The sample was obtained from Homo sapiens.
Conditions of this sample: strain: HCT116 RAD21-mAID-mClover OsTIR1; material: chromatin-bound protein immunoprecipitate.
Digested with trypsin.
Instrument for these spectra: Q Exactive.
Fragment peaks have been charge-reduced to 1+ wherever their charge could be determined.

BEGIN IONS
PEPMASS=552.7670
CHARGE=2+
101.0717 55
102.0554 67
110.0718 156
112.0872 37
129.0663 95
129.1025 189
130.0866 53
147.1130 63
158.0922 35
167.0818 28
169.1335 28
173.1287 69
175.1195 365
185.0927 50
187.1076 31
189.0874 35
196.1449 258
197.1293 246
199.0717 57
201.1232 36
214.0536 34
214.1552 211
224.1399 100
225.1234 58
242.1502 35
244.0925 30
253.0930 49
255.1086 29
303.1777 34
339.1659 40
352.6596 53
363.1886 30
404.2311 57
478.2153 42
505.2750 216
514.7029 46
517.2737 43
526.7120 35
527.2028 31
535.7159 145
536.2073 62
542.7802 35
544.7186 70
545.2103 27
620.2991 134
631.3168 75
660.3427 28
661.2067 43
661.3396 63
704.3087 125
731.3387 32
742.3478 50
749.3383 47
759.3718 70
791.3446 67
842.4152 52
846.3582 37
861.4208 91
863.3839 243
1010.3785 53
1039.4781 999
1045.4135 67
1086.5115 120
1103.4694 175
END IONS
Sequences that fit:
1) QINEDTGTAR 0.99
PTMs: none | Monoisotopic mass: 1103.5207 Da | Precursor error: -1.1 ppm | Matched intensity: 29% | Protein match: E3 ubiquitin-protein ligase TRIP12 (TRIP12, Q14669) | Species: Homo sapiens | Cleavage: one end was not made by the enzyme | Stretches of unproven order: Q1-I2, G7-A9
Assigned peaks: {"a1": 101.07, "Imm-E": 102.06, "Imm-R-NH3": 112.09, "y1-NH3": 158.09, "y1": 175.12, "a2": 214.16, "b2-H2O": 224.14, "b2-NH3": 225.12, "b2": 242.15, "b3-NH3": 339.17, "y4": 404.23, "y5": 505.28, "y6": 620.30, "y7-H2O": 731.34, "y7": 749.34, "y8-NH3": 846.36, "y8": 863.38}